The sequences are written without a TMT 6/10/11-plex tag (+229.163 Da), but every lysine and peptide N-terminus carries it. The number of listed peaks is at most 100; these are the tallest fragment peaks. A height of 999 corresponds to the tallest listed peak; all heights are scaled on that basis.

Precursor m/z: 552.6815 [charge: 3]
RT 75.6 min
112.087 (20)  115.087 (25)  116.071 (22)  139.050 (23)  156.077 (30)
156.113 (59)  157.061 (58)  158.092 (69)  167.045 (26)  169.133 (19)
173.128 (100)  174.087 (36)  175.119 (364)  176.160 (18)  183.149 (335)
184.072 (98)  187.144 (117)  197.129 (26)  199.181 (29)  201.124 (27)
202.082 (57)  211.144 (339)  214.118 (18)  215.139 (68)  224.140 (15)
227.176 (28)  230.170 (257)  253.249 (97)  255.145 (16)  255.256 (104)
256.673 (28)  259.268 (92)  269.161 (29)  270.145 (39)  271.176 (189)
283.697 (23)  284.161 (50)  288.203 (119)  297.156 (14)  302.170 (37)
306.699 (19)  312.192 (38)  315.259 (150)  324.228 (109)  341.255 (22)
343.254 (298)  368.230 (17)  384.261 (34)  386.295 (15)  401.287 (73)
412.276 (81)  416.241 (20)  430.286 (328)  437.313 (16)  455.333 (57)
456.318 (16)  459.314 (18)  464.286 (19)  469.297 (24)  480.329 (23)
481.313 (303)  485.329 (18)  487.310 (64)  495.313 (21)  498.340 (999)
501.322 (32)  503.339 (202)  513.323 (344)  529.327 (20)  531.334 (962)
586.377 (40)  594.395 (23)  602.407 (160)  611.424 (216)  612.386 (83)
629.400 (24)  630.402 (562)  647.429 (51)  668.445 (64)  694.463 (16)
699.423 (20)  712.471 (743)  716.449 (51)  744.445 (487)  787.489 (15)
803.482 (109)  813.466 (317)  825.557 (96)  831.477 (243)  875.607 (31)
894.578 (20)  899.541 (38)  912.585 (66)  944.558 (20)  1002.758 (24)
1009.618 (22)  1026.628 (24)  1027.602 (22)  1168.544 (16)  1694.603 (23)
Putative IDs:
1. ISTVNSLTLPILR - 99%
Modifications: only the fixed ones | Chemical formula: C72[13C]4H135N18[15N]O21 | Calculated monoisotopic mass: 1655.0184 Da | Matched intensity: 87% | Backbone bonds with an ion: 12 of 12 | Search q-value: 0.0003 | Measured neutral mass: 1655.023 Da | Order not shown by the fragments: none
Assigned peaks:
- 175.119: y1
- 288.203: y2
- 401.287: y3
- 498.340: y4
- 611.424: y5
- 712.471: y6
- 825.557: y7
- 912.585: y8
- 1026.628: y9
- 343.254: b1
- 430.286: b2
- 531.334: b3
- 630.402: b4
- 744.445: b5
- 831.477: b6
- 944.558: b7
- 158.092: y1-NH3
- 271.176: y2-NH3
- 384.261: y3-NH3
- 480.329: y4-H2O
- 481.313: y4-NH3
- 594.395: y5-NH3
- 694.463: y6-H2O
- 894.578: y8-H2O
- 412.276: b2-H2O
- 513.323: b3-H2O
- 612.386: b4-H2O
- 813.466: b6-H2O
- 1027.602: b8-H2O
- 315.259: a1
- 503.339: a3
- 602.407: a4
- 716.449: a5
- 803.482: a6
- 173.128: internal-TV-CO
- 174.087: internal-NS-CO
- 183.149: internal-LP-CO
- 184.072: internal-NS-H2O
- 187.144: internal-LT-CO
- 197.129: internal-LT-H2O
- 199.181: internal-IL-CO
- 201.124: internal-TV
- 202.082: internal-NS
- 211.144: internal-LP
- 214.118: internal-VN
- 215.139: internal-LT
- 227.176: internal-IL
- 284.161: internal-SLT-H2O
- 302.170: internal-SLT
- 312.192: internal-TLP
- 324.228: internal-LPI
- 437.313: internal-LPIL
- 112.087: Imm-R-NH3
- 230.170: cleaved tag

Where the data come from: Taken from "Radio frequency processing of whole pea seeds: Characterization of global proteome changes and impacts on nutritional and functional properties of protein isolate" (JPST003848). organism=Lathyrus oleraceus subsp. oleraceus. Cleaved with trypsin. Instrument used: Q Exactive.